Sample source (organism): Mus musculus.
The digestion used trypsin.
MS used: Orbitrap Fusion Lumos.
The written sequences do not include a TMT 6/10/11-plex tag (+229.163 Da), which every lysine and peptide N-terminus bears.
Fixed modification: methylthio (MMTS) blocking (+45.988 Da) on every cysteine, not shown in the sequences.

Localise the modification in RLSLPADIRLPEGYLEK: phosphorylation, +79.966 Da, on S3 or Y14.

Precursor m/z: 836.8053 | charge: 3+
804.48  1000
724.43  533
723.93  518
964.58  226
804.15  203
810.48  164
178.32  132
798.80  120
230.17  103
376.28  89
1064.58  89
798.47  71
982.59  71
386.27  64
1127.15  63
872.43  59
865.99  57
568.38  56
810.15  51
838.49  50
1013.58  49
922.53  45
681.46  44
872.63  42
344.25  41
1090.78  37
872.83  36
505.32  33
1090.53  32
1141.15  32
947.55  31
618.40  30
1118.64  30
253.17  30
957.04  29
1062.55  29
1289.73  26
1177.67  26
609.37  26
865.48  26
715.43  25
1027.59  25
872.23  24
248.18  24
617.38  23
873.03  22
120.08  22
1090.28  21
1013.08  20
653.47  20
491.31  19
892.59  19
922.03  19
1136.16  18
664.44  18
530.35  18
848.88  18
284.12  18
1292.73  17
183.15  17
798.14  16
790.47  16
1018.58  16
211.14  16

So it is S3: RLS[+79.9663]LPADIRLPEGYLEK. Supporting ion data: y10++ at 723.93, y5+ at 838.49 and y7+ at 1064.58. Fit: S3, not Y14.

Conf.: confident
Peak assignments:
376.28,y1+
505.32,y2+
253.17,y2++
618.40,y3+
838.49,y5+
1064.58,y7+
1177.67,y8+
723.93,y10++
865.48,y13++
922.03,y14++
386.27,b1+
1062.55,b7+
1013.08,y16-H3PO4++
568.38,b3-H3PO4+
681.46,b4-H3PO4+
964.58,b7-H3PO4+
617.38,b9-H3PO4++
804.15,precursor-H3PO4+++
284.12,int PAD
230.17,whole tag
724.43,y10++ isotope